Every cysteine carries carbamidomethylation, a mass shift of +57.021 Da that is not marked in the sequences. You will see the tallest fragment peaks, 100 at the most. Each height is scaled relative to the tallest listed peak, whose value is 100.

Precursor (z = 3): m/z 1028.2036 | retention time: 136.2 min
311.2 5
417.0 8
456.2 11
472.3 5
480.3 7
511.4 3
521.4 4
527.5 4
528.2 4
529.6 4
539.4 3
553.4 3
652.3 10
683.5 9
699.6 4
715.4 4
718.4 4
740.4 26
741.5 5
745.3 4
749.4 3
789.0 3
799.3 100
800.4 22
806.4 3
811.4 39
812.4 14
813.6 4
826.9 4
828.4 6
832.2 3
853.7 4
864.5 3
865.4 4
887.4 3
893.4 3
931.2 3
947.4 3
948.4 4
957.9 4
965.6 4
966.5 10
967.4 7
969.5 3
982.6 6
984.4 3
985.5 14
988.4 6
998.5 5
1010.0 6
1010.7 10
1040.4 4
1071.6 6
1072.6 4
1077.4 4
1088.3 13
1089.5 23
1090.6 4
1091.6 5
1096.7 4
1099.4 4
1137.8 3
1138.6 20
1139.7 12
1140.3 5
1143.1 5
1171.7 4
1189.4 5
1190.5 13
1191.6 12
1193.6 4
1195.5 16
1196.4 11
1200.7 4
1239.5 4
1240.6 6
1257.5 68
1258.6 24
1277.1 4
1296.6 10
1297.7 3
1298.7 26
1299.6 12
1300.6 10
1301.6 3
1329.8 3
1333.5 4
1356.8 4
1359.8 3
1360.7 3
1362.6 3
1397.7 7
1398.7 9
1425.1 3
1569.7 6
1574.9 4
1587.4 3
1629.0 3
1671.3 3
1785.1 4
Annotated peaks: 811.4: y7, 1138.6: y10, 1298.7: y11, 893.4: y16 2+, 985.5: y28 3+, 683.5: b8, 1096.7: b12, 1195.5: b13, 1296.6: b14, 1397.7: b15, 1569.7: b17, 740.4: y6 or b9, 812.4: y7 13C, 1139.7: y10 13C, 1196.4: b13 13C, 1297.7: b14 13C, 1299.6: y11 13C
Putative peptide: AGDIAAAIGLKDVTTGDTLCDPDAPIILER isolated at M+1 [moderate]; or AGDIAAAIGLKDVTTGDTLCDPDAPIILER(+0.98) [very weak]
Deamidation and a 13C precursor both add about 1 Da.

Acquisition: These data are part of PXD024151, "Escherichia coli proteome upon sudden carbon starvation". The sample was taken from Escherichia coli. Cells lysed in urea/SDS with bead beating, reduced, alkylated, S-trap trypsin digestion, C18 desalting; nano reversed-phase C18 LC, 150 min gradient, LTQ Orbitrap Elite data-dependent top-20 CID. Recorded for this sample: material: cells. Protease for the digest: trypsin. Tandem mass spectra were obtained on LTQ Orbitrap Elite by means of CID fragmentation. MS2 resolution: low (0.5 m/z tolerance).